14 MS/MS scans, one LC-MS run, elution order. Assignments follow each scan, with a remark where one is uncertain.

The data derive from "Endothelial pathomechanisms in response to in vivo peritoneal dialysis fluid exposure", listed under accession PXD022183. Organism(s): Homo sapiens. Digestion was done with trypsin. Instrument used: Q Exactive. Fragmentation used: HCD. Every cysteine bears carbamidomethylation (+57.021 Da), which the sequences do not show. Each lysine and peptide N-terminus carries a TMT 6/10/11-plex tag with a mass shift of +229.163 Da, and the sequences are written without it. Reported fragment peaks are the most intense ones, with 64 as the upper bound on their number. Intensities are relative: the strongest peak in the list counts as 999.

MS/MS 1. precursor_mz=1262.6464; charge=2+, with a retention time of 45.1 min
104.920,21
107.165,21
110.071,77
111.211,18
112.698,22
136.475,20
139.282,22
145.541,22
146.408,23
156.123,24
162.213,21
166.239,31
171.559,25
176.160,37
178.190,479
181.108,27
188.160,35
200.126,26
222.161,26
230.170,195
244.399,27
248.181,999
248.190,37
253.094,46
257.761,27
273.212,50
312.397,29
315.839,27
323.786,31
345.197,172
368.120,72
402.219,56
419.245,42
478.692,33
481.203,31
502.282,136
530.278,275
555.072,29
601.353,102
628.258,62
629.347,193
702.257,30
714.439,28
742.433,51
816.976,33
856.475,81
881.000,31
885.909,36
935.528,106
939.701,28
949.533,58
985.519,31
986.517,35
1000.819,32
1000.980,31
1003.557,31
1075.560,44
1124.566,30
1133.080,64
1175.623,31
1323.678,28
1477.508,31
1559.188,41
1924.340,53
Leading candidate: no peptide assigned
Precursor neutral mass: 2523.278 Da

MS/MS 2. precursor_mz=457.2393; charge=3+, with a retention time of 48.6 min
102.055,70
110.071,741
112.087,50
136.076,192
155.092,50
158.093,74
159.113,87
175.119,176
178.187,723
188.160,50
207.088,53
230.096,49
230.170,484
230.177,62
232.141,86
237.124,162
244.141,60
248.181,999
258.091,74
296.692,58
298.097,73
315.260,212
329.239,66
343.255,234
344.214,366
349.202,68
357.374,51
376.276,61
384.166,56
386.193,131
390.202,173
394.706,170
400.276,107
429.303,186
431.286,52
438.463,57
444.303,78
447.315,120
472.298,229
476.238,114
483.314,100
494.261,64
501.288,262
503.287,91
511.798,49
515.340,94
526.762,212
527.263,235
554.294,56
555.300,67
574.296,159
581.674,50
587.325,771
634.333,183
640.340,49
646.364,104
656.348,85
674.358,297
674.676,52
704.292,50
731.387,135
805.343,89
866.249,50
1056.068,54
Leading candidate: no peptide assigned
Precursor neutral mass: 1368.696 Da

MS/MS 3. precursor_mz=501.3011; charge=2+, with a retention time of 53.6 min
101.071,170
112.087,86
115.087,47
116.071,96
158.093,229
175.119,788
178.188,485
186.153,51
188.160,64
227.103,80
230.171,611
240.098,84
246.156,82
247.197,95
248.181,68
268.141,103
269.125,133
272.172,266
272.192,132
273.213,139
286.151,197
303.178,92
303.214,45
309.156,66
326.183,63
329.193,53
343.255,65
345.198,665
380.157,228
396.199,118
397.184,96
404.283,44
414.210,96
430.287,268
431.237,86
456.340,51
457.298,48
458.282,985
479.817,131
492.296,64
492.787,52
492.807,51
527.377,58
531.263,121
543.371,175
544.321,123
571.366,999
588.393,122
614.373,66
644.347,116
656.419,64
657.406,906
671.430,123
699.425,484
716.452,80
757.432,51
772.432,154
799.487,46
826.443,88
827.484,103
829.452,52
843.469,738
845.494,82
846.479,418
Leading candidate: DIINAAR (prob. 30%) or IDIANAR (prob. 5%)
Another sequence also explains some of the peaks.
Precursor neutral mass: 1000.588 Da
Assigned peaks under the best match:
mz,ion
175.119,y1
246.156,y2
431.237,y4
544.321,y5
657.406,y6
345.198,b1
458.282,b2
571.366,b3
827.484,b6
158.093,y1-NH3
414.210,y4-NH3
430.287,a2
543.371,a3
799.487,a6
492.296,precursor-H2O^2
492.787,precursor-NH3^2
112.087,immonium R-NH3
230.171,intact tag

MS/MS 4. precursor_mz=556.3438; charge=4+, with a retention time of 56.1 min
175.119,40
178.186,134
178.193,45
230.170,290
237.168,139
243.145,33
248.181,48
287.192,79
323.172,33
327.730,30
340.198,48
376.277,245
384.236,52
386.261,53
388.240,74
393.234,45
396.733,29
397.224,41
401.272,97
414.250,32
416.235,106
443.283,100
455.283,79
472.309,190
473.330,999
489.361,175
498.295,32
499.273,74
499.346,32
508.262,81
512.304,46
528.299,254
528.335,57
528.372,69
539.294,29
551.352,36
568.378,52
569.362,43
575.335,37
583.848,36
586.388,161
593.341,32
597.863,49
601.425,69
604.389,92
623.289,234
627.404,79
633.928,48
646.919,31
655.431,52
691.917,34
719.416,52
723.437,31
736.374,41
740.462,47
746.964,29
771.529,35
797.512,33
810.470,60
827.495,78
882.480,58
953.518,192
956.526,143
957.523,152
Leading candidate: no reliable match
Precursor neutral mass: 2221.346 Da

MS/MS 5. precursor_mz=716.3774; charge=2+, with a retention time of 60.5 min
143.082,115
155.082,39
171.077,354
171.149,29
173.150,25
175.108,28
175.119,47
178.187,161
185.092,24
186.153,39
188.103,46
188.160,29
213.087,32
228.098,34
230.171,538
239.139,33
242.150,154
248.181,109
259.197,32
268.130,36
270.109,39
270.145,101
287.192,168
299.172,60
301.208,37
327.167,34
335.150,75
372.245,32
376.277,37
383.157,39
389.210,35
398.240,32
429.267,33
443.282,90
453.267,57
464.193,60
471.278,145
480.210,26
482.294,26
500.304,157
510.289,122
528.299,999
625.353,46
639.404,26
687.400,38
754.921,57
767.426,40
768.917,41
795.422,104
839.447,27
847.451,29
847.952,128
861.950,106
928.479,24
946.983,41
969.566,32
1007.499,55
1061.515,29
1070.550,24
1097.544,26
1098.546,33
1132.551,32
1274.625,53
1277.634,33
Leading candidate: AAGPLLTDECR (prob. 75%)
Precursor neutral mass: 1430.740 Da
Assigned peaks:
mz,ion
175.119,y1
335.150,y2
464.193,y3
301.208,b1
372.245,b2
429.267,b3
639.404,b5
230.171,intact tag

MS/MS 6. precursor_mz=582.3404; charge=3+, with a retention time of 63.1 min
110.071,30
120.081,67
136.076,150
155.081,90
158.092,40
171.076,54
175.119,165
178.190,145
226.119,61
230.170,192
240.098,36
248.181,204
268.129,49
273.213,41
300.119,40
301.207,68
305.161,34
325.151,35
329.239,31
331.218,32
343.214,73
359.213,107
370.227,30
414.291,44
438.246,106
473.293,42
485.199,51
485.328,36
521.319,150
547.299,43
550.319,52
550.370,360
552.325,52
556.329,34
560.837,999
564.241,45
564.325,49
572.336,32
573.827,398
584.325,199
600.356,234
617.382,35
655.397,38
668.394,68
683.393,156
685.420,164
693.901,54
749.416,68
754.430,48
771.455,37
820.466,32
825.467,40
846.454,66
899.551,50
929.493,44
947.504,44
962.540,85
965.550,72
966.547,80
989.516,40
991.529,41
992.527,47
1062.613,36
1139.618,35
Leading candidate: unassigned
Precursor neutral mass: 1743.999 Da

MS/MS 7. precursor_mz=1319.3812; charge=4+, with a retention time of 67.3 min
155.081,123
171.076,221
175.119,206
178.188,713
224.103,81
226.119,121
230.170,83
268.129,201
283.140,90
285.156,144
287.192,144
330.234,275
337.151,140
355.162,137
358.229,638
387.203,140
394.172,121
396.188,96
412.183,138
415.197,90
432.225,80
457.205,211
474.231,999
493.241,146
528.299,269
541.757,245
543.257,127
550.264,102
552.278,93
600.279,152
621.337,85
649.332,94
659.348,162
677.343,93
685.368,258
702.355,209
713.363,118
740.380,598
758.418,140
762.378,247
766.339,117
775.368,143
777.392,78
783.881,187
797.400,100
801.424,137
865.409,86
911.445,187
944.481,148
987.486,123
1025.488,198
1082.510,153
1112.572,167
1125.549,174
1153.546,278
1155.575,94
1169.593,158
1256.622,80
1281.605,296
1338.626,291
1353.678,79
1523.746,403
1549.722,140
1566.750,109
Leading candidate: unidentified
Precursor neutral mass: 5273.496 Da

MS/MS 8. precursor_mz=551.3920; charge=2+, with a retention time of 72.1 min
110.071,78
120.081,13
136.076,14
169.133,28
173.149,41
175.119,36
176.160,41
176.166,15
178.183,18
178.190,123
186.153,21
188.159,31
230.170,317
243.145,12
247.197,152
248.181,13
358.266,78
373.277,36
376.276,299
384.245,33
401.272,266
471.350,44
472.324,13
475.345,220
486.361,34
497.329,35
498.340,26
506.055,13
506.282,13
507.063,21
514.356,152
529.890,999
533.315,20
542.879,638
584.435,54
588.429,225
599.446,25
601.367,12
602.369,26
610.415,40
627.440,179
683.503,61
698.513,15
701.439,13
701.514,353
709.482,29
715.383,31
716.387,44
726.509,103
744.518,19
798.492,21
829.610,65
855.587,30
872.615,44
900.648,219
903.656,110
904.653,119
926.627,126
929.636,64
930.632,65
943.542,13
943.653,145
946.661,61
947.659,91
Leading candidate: unknown
Precursor neutral mass: 1100.769 Da

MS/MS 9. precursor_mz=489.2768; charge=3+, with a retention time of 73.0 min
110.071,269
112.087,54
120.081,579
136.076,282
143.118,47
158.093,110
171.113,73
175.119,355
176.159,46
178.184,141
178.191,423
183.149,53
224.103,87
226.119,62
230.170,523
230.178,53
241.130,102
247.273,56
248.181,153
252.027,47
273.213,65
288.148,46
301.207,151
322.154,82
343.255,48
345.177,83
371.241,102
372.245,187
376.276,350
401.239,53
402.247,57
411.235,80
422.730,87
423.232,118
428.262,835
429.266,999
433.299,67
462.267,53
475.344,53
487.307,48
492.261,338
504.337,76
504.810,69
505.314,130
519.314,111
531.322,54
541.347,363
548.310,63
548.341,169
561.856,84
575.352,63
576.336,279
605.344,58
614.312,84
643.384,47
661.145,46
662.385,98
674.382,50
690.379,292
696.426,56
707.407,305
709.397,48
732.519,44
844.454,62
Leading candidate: unknown
Precursor neutral mass: 1464.809 Da

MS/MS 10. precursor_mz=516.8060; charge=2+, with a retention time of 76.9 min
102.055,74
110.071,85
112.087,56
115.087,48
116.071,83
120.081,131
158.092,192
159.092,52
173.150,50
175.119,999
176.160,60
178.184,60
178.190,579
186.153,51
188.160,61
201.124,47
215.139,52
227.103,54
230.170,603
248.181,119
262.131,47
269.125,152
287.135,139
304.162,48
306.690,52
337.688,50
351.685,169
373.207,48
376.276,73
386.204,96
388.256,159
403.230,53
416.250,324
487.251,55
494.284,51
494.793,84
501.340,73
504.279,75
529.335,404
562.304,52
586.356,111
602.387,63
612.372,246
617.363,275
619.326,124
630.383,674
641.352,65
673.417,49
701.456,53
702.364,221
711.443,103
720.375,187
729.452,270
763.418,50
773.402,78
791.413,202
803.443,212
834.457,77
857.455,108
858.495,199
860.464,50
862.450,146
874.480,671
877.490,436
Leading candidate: not identified
Precursor neutral mass: 1031.597 Da

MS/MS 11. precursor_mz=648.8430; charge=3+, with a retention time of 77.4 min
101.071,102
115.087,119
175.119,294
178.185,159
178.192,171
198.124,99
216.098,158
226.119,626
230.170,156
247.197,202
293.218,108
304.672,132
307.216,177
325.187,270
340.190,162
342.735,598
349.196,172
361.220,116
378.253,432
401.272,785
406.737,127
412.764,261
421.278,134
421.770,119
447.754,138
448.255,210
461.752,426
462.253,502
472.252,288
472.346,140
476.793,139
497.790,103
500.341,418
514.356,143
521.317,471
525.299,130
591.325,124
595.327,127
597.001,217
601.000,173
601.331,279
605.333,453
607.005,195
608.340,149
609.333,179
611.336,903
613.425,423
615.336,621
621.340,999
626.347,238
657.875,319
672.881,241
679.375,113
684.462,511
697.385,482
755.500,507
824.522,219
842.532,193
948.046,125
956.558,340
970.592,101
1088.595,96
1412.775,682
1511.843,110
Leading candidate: none found
Precursor neutral mass: 1943.507 Da

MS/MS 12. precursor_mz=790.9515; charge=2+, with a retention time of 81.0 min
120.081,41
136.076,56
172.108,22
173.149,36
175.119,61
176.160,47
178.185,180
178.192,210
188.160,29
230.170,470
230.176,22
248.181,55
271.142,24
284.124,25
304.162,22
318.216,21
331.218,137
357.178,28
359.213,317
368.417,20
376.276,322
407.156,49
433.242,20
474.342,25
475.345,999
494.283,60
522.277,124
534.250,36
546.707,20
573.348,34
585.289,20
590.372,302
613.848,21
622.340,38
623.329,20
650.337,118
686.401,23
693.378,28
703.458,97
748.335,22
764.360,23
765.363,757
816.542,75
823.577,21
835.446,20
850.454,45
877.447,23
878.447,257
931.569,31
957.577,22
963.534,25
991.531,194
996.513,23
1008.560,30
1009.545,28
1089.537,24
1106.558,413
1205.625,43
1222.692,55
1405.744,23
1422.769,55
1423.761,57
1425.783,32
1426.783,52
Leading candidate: unidentified
Precursor neutral mass: 1579.888 Da

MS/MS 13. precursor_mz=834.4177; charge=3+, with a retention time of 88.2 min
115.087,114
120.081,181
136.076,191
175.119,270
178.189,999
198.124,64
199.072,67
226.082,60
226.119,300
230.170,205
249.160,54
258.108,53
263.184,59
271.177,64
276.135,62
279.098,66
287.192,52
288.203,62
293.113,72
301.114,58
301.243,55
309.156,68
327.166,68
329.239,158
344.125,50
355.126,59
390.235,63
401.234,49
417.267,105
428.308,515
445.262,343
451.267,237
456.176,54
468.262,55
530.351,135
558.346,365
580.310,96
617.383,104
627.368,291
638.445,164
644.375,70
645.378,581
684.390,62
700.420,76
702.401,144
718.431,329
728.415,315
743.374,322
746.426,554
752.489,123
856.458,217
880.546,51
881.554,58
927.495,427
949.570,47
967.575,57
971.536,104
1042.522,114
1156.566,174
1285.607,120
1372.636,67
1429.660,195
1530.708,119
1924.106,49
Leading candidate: unassigned
Precursor neutral mass: 2500.231 Da

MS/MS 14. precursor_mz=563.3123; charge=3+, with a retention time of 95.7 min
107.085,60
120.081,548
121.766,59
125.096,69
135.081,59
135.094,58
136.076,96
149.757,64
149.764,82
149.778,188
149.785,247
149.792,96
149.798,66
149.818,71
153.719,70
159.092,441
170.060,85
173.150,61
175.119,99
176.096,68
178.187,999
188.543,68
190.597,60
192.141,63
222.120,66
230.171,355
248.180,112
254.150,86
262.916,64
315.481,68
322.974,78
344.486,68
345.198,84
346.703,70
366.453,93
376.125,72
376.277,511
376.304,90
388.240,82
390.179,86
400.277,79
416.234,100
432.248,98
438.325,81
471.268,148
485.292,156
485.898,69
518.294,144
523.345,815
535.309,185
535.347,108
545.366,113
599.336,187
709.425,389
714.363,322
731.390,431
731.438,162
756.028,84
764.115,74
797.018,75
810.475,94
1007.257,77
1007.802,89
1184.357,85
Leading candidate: unassigned
Precursor neutral mass: 1686.915 Da